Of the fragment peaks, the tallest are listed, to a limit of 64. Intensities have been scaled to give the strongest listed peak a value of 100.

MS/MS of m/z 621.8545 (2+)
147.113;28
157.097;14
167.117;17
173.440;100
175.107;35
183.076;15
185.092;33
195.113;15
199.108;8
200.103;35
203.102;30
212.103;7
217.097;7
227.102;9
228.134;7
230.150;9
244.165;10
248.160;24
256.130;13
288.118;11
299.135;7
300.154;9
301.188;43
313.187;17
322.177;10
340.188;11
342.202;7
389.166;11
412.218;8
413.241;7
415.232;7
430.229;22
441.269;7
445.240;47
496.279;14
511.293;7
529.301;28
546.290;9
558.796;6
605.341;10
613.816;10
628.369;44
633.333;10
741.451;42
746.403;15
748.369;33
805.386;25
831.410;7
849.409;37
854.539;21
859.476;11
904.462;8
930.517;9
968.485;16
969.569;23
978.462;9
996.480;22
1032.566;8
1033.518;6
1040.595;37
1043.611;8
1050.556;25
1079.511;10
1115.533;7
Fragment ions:
- 147.113: y1+
- 175.107: a2+
- 185.092: b2-H2O+
- 203.102: b2+
- 244.165: y2+
- 256.130: b3-H2O+
- 288.118: TAD internal
- 300.154: ADL internal
- 301.188: y3+
- 342.202: DLI internal
- 389.166: b4+
- 412.218: y4-H2O+
- 413.241: ADLI internal
- 430.229: y4+
- 441.269: DLIV internal
- 511.293: y5-H2O+
- 529.301: y5+
- 628.369: y6+
- 741.451: y7+
- 854.539: y8+
- 969.569: y9+
- 1040.595: y10+
ID: TTADLIVVEGPK
Certainty: 0.90
Modified residues: none | Formula: C55H95N13O19 | Calculated mass: 1241.6867 Da | Intensity explained: 41% | Bond coverage: 10 of 11 | Protein match: Probable nitronate monooxygenase (CD630_21200, Q185Q7) | Position in protein: 153-164 | Observed mass: 1241.694 Da

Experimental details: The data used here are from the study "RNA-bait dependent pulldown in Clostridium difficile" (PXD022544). The origin of the sample is Clostridioides difficile 630. The sample: strain: 630; material: cell lysate; extract: RNA-bait pull-down eluate (streptavidin beads). Enzyme: trypsin. Spectra were recorded on Orbitrap Fusion using HCD fragmentation.